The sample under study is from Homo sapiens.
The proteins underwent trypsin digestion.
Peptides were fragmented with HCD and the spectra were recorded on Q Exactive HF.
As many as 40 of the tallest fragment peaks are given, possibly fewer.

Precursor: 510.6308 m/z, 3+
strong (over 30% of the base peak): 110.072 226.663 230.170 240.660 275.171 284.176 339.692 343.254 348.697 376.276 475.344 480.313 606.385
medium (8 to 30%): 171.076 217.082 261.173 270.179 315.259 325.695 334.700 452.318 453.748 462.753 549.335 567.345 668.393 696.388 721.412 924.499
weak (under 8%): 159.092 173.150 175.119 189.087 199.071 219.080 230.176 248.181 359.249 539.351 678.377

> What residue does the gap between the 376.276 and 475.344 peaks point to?
The spacing of 99.068 matches valine (V), whose residue mass is 99.068.

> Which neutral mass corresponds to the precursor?
1528.871 Da [(m/z − 1.00728) × 3].

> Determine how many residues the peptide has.
The peptide has 9 residues.

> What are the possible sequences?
{"(tmt)-LHSELDMVK(tmt)": "99%"}

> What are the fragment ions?
ion	m/z
y1	376.276
y2	475.344
y3	606.385
y4	721.412
b1	343.254
b2	480.313
b2 2+	240.660
b3	567.345
b3 2+	284.176
b4	696.388
b4 2+	348.697
b6	924.499
b6 2+	462.753
y1-NH3	359.249
b3-H2O	549.335
b3-H2O 2+	275.171
b4-H2O	678.377
b4-H2O 2+	339.692
b6-H2O 2+	453.748
a1	315.259
a2	452.318
a3	539.351
a4	668.393
internal-SE-CO	189.087
internal-SE-H2O	199.071
internal-SE	217.082
H immonium	110.072
cleaved tag	230.170

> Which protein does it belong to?
TOM1-like protein 1 (TOM1L1, O75674), residues 205 to 213.

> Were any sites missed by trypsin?
No.